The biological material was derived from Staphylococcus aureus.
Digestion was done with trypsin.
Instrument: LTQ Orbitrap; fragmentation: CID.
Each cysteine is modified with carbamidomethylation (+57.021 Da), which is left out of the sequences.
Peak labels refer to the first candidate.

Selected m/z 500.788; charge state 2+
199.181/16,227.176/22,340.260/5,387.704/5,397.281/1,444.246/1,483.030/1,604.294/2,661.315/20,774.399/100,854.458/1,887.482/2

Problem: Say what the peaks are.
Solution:
774.399 → y7
227.176 → b2
661.315 → y6
199.181 → a2
387.704 → y7++
340.260 → b3
604.294 → y5
887.482 → y8
854.458 → b8
444.246 → y8++
397.281 → b4

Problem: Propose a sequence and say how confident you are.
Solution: IILGDENVK [0.99]

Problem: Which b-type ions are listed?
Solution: b2, b3, b4 and b8.

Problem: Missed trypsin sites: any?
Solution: Missed cleavages: none.

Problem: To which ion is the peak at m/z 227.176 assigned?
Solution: What appears at m/z 227.176 is b2, namely the first 2 residues (II), charge 1+.

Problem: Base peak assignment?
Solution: m/z 774.399 is identified as y7, representing the last 7 residues (LGDENVK), charge 1+.